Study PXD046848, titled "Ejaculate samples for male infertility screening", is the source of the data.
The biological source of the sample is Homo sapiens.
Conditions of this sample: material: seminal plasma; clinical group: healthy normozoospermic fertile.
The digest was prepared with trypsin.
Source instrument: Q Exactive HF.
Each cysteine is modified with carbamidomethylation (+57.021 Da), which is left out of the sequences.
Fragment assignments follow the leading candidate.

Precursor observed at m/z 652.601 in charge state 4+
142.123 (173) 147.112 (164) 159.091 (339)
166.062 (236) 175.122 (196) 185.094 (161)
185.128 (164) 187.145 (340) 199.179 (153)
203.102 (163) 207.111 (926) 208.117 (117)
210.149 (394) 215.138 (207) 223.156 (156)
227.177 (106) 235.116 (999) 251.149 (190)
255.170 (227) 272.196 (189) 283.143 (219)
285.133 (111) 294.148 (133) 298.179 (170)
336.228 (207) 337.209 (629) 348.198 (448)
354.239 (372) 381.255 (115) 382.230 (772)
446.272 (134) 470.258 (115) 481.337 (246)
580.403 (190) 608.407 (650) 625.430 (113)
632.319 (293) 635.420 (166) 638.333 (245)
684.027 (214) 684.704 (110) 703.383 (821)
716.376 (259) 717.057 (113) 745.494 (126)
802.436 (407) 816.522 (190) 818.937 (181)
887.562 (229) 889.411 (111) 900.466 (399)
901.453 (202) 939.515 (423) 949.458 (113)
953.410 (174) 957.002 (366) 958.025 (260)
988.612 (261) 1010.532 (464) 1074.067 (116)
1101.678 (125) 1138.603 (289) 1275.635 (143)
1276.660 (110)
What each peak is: 175.12 y1; 446.27 y4; 703.38 y7; 802.44 y8; 939.52 y9; 470.26 y9++; 1010.53 y10; 1138.60 y11; 1275.64 y12; 638.33 y12++; 818.94 y15++; 900.47 y16++; 957.00 y17++; 684.03 y18+++; 1074.07 y19++; 716.38 y19+++; 348.20 b3; 207.11 a2
Possible sequences: {"YALLPHLYTLFHQAHVAGETVAR": "high, 99%"}
Elemental formula: C122H183N33O31; Protein's organism: Homo sapiens; Residues whose order the peaks leave open: Y1-L3, T9-F11, A17-E19, T20-A22